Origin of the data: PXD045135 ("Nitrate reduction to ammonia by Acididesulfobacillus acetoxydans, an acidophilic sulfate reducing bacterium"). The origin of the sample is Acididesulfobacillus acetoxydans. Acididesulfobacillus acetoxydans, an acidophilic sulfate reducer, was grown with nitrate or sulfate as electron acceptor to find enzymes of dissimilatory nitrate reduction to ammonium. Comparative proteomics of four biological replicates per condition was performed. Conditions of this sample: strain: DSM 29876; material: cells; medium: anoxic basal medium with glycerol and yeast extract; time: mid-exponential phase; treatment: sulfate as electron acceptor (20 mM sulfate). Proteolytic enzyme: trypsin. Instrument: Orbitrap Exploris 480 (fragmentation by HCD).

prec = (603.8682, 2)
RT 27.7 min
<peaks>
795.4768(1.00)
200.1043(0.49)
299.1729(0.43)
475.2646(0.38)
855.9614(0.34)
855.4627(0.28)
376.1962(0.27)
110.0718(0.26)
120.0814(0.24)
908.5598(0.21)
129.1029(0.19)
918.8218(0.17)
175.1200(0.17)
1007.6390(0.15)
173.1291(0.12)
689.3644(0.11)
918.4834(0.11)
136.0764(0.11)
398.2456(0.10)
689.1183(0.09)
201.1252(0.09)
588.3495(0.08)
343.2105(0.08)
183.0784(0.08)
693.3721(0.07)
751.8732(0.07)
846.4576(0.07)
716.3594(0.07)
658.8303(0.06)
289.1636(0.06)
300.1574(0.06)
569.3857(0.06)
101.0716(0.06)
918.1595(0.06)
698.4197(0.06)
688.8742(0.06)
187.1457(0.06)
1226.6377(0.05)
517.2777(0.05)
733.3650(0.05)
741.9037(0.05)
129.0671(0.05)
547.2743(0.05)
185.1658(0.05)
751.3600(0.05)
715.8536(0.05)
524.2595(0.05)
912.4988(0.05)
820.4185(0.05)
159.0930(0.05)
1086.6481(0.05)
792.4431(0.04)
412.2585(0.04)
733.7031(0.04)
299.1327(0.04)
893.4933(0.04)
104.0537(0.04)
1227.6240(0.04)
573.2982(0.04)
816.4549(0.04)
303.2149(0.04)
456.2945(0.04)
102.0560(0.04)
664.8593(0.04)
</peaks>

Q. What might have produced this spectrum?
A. {"AQVLPELIPAR": 0.99}

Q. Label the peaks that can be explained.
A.
mz,ion
795.48,y7
200.10,b2
299.17,b3
908.56,y8
175.12,y1
1007.64,y9
398.25,y7^2+
343.21,y3
183.08,b2-NH3
569.39,y5
101.07,Q immonium
698.42,y6
412.26,b4
456.29,y4
102.06,E immonium

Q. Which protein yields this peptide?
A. tRNA(Ile)-lysidine synthase (tilS, A0A8S0W1U3), residues 7 to 17.

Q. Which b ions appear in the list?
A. b2, b3 and b4.

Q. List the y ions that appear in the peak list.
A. y1, y3, y4, y5, y6, y7, y8 and y9.

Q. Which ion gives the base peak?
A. The peak at m/z 795.4768 is assigned to y7, which represents the last 7 residues (PELIPAR), charge 1+.